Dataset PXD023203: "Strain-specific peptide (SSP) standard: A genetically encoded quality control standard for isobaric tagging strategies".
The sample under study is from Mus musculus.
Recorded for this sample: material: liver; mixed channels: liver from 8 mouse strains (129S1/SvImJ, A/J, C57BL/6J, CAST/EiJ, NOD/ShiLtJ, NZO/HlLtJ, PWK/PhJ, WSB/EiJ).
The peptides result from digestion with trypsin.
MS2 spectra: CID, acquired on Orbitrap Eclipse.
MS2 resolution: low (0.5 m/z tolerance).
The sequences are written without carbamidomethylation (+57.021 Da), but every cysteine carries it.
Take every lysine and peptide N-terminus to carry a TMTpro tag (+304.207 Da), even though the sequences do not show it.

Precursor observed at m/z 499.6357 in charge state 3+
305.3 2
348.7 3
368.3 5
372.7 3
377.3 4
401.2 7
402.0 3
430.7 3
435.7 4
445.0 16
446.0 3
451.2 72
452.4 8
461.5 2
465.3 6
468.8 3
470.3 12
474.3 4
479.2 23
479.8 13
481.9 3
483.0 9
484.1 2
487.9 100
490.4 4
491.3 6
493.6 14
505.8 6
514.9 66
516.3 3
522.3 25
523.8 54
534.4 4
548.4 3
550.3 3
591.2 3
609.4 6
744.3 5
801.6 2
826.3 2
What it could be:
#1 AASPLGSSAK (prob. 99%)
Formula: C53[13C]14H115N13[15N]4O20; Intensity explained: 76%; Cleavages seen: 6 of 9; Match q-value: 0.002; Protein's organism: Mus musculus; Order taken from the database: A1-S3, P4-L5
Explained peaks:
| m/z | ion |
|---|---|
| 377.3 | y(5)(2+) |
| 445.0 | b(7)(2+) |
| 451.2 | y(1) |
| 479.2 | b(8)-H2O(2+) |
| 487.9 | b(8)(2+) |
| 493.6 | precursor-H2O(3+) |
| 514.9 | b(9)-H2O(2+) |
| 516.3 | b(3)-H2O |
| 522.3 | y(2) |
| 523.8 | b(9)(2+) |
| 534.4 | b(3) |
| 609.4 | y(3) |
| 744.3 | b(5) |
| 801.6 | b(6) |